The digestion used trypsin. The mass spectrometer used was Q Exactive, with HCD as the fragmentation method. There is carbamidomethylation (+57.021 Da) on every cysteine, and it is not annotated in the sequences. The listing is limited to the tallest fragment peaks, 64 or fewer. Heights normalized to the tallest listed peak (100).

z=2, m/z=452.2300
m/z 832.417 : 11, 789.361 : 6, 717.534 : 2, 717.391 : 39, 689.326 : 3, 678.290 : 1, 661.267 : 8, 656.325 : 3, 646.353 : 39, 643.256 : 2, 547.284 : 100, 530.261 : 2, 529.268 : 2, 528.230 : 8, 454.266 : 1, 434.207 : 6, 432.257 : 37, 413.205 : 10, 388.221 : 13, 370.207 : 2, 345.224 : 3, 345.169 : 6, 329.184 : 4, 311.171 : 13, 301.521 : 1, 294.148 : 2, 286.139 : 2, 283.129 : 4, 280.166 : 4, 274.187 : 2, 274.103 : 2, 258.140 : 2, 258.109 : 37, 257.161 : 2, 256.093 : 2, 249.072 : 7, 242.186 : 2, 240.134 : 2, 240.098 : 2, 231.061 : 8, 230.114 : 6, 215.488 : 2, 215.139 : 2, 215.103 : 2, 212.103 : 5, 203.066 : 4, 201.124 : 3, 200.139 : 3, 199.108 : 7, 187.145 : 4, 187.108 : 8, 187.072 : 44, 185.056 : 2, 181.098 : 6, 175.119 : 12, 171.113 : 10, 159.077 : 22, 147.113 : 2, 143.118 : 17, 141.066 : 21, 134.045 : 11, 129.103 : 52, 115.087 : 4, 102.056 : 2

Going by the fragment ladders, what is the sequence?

The precursor sits at m/z 452.2300 with charge 2+, so the neutral mass is 902.445 Da.

Take water plus a proton (19.018) as the start and read the y series from the C-terminus:
y1 175.119: +156.101 = R
y2 274.187: +99.068 = V
y3 345.224: +71.037 = A
y4 432.257: +87.033 = S
y5 547.284: +115.027 = D
y6 646.353: +99.069 = V
y7 717.391: +71.038 = A
y8 832.417: +115.026 = D
Beyond the last y ion, up to the whole peptide (MH+): 71.04 = A

The b series is read from the N-terminus and starts from a proton (1.007):
b 187.072: +186.065 = tentatively W, or A + D, or E + G, order unknown
b 258.109: +71.037 = A

Peptide: ADAVDSAVR | calculated mass: 902.446 Da.

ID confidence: 99%
Assigned peaks: 175.119 is y1+; 274.187 is y2+; 345.224 is y3+; 432.257 is y4+; 547.284 is y5+; 646.353 is y6+; 717.391 is y7+; 832.417 is y8+; 187.072 is b2+; 258.109 is b3+; 257.161 is y2-NH3+; 529.268 is y5-H2O+; 530.261 is y5-NH3+; 240.098 is b3-H2O+; 159.077 is a2+; 230.114 is a3+; 143.118 is internal AV-CO; 171.113 is internal AV; 185.056 is internal DS-H2O; 187.108 is internal VD-CO; 203.066 is internal DS; 215.103 is internal VD; 256.093 is internal DSA-H2O; 274.103 is internal DSA; 286.139 is internal DAV